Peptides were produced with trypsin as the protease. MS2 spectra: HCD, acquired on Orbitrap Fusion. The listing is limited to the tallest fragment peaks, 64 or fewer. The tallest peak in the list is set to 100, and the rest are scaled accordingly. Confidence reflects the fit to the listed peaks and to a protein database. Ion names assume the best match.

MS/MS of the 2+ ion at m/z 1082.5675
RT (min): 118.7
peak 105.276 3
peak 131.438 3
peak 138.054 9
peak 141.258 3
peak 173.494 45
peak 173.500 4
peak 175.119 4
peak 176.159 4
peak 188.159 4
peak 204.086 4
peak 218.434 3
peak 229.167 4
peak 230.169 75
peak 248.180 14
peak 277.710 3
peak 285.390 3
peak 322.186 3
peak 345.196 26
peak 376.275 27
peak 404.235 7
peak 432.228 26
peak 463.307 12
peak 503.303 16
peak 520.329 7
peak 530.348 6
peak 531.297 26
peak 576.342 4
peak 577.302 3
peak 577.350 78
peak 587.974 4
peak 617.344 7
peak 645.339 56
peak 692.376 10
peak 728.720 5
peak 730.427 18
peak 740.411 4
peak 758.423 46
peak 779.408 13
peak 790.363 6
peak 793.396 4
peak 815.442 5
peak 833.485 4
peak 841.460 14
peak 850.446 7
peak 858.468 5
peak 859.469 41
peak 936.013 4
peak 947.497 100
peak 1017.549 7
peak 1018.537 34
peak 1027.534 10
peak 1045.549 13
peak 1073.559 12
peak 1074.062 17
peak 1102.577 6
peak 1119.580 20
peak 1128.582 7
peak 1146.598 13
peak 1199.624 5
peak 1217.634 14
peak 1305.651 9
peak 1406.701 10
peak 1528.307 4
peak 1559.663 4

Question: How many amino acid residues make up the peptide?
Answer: The peptide is 17 residues long.

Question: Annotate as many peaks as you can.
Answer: y1+ +K[+229.1629] at 376.275; y2+ +S at 463.307; y3+ +G at 520.329; y4+ +G at 577.350; y5+ +D at 692.376; y6+ +S at 779.408; y7+ +A at 850.446; y8+ +P at 947.497; y9+ +A at 1018.537; y10+ +T at 1119.580; y11+ +W at 1305.651; y12+ +T at 1406.701; b1+ +[+229.1629]-D at 345.196; b2+ +S at 432.228; b3+ +V at 531.297; b4+ +N at 645.339; b5+ +L at 758.423; b6+ +T at 859.469; b7+ +W at 1045.549; b8+ +T at 1146.598; b9+ +A at 1217.634; b5-H2O+ at 740.411; b6-H2O+ at 841.460; b7-H2O+ at 1027.534; b8-H2O+ at 1128.582; b9-H2O+ at 1199.624; a2+ at 404.235; a3+ at 503.303; a4+ at 617.344; a5+ at 730.427; a7+ at 1017.549; prec-H2O++ at 1073.559; prec-NH3++ at 1074.062; intact tag at 230.169

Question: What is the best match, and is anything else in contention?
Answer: [+229.1629]-DSVNLTWTAPASDGGSK[+229.1629]
Est. probability: 99%

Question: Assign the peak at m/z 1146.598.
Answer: The peak at m/z 1146.598 is the ion b8+, which here means the first 8 residues (DSVNLTWT), charge 1+.

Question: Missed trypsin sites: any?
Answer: None were missed.

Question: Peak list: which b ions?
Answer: b1, b2, b3, b4, b5, b6, b7, b8 and b9.

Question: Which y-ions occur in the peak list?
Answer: y1, y2, y3, y4, y5, y6, y7, y8, y9, y10, y11 and y12.